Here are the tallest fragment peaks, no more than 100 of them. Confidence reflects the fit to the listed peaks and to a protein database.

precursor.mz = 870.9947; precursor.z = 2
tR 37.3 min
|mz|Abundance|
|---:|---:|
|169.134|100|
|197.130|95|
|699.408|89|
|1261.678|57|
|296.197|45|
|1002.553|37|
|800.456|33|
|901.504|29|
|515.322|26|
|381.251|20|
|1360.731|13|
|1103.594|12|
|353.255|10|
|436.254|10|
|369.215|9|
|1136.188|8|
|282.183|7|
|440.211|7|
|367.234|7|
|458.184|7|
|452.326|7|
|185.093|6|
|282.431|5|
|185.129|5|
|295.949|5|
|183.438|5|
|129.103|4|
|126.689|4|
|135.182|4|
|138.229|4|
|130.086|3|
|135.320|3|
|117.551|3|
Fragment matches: y_1-H2O+ (129.103) | y_1-NH3+ (130.086) | internal PV-CO (169.134) | internal PS (185.093) | b_2+ (185.129) | internal PV (197.130) | b_3+ (282.183) | internal PVV (296.197) | a_4+ (353.255) | internal APVV (367.234) | internal PSAI (369.215) | b_4+ (381.251) | y_5+ (515.322) | y_7+ (699.408) | y_8+ (800.456) | y_9+ (901.504) | y_10+ (1002.553) | y_11+ (1103.594) | y_13+ (1261.678) | y_14+ (1360.731)
Candidates, best first:
- LAPVVGTTTTTPSPSAIK [high, 99%]
Calculated mass: 1739.9669 Da | Precursor error: +4.6 ppm | Matched intensity: 90% | Protein: Proline-rich protein PRCC (PRCC, Q92733) | Species: Homo sapiens | Observed mass: 1739.975 Da

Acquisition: Sample species: Homo sapiens. Fragmentation = HCD.